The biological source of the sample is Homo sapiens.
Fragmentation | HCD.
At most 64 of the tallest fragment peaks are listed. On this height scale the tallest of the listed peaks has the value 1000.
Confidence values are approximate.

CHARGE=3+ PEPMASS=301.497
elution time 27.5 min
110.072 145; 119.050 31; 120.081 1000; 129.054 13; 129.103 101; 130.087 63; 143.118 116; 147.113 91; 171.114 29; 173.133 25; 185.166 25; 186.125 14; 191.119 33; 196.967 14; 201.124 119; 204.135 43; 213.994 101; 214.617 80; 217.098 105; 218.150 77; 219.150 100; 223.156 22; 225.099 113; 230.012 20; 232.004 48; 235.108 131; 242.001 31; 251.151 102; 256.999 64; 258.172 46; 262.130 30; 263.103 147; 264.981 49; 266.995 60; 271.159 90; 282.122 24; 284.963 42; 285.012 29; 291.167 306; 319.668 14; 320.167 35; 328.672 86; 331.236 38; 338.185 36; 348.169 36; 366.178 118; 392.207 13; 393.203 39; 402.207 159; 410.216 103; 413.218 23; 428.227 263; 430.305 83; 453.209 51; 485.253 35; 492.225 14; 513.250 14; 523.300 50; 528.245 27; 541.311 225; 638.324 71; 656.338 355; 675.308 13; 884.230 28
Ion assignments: y1 at 147.11; y2 at 204.14; y3 at 291.17; y4 at 428.23; y4++ at 214.62; y5 at 541.31; y5++ at 271.16; y6 at 656.34; y6++ at 328.67; y7++ at 402.21; y1-H2O at 129.10; y1-NH3 at 130.09; y2-H2O at 186.13; y4-H2O at 410.22; y5-H2O at 523.30; y6-H2O at 638.32; y6-H2O++ at 319.67; y7-H2O++ at 393.20; a2 at 219.15; internal-LH-CO at 223.16; internal-HS at 225.10; internal-FD-CO at 235.11; internal-LH at 251.15; internal-FD at 263.10; internal-HSG at 282.12; internal-LHS at 338.19; internal-DLH at 366.18; internal-DLHS at 453.21; internal-FDLH at 513.25; immonium H at 110.07; immonium F at 120.08
Best match: VFDLHSGK (confident)
PTMs: none
Molecular formula: C41H63N11O12
Calculated mass: 901.4658 Da
Backbone bonds with an ion: 7 of 7
Order not shown by the fragments: none